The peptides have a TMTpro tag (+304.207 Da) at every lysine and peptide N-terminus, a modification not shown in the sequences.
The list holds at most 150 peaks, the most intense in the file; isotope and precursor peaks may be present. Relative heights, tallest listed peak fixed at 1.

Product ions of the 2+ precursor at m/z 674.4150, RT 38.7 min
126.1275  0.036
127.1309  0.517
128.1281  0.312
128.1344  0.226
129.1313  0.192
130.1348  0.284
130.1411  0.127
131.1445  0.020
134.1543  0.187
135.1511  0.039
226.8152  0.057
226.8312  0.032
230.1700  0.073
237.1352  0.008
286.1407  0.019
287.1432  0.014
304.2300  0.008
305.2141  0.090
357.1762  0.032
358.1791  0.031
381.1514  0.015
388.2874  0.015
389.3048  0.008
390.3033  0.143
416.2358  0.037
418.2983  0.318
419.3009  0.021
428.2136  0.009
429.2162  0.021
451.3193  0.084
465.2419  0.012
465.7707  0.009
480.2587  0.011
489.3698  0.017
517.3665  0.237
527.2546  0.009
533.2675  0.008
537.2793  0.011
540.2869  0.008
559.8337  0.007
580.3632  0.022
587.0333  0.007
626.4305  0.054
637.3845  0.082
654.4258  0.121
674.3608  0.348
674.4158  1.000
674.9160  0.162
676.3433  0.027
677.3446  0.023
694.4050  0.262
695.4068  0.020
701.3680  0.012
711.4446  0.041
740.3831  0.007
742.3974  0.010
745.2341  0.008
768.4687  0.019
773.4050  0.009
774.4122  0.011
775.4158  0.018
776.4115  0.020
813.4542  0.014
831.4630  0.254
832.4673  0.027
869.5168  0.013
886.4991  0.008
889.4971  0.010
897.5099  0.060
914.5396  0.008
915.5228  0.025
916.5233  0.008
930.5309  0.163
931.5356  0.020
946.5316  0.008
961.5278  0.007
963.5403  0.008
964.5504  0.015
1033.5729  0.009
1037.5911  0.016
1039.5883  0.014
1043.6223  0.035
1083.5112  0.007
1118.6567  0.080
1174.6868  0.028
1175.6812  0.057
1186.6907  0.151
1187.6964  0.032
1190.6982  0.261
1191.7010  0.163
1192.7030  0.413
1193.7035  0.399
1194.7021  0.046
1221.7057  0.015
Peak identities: 451.3193 y1 +K, 580.3632 y2 +E, 637.3845 y3 +G, 694.4050 y4 +G, 831.4630 y5 +H, 416.2358 y5++, 930.5309 y6 +V, 465.7707 y6++, 418.2983 b1 +I, 517.3665 b2 +V, 654.4258 b3 +H, 711.4446 b4 +G, 768.4687 b5 +G, 897.5099 b6 +E, 813.4542 y5-H2O, 390.3033 a1, 489.3698 a2, 626.4305 a3, 869.5168 a6, 674.4158 parent++, 237.1352 internal VH, 381.1514 internal HGGE, 305.2141 cleaved tag, 126.1275 tag reporter, 127.1309 tag reporter, 128.1281 tag reporter, 128.1344 tag reporter, 129.1313 tag reporter, 130.1348 tag reporter, 130.1411 tag reporter, 131.1445 tag reporter, 134.1543 tag reporter, 135.1511 tag reporter, 419.3009 b1 M+1, 674.9160 parent++ M+1, 695.4068 y4 M+1, 832.4673 y5 M+1, 931.5356 y6 M+1
Top hit: IVHGGEK
Confidence in the match: firm, 99%
Could also be: nothing close
PTMs: only the fixed ones; Calculated mass: 1346.8167 Da; Mass error: -1.0 ppm; Explained intensity: 66%; Neutral mass: 1346.815 Da

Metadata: Proteolysis: trypsin. Source instrument: Orbitrap Fusion Lumos.